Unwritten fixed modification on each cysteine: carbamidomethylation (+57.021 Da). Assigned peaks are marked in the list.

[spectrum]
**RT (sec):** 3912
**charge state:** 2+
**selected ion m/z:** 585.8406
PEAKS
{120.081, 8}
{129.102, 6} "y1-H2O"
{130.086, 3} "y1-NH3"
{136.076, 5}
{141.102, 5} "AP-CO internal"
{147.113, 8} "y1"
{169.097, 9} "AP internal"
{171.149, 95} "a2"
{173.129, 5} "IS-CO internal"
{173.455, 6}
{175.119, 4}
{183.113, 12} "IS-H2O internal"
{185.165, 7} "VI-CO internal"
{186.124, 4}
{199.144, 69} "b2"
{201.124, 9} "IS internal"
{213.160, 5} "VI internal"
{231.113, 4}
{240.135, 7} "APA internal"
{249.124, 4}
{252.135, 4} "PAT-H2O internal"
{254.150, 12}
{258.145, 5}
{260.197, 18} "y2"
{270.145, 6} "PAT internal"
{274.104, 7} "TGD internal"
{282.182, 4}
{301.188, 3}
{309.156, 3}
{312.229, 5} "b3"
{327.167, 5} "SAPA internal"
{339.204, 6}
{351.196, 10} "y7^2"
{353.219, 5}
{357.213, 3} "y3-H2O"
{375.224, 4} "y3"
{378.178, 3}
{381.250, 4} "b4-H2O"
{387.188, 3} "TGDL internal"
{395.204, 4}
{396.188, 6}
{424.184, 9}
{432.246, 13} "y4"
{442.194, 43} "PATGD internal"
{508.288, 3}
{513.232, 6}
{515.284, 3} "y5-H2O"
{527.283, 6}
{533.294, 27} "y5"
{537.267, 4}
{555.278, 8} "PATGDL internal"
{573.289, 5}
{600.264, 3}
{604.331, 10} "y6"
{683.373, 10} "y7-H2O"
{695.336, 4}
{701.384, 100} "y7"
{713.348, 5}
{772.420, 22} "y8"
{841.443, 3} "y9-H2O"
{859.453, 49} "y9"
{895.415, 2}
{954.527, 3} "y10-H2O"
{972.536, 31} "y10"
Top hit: VVISAPATGDLK
Est. probability: 99%
PTMs: none
Bond coverage: 10 of 11
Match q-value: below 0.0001
Protein match: Glyceraldehyde-3-phosphate dehydrogenase (gap, D5RAR0)
Taxon: Fusobacterium nucleatum
Precursor neutral mass: 1169.667 Da
Order not fixed by the main ion series: none

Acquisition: Sample species: Fusobacterium nucleatum subsp. nucleatum ATCC 23726. The sample: strain: ATCC 23726; material: cells; genome: NZ_CP028109.1. Proteins were subjected to digestion with trypsin. Acquisition: HCD on Orbitrap Fusion.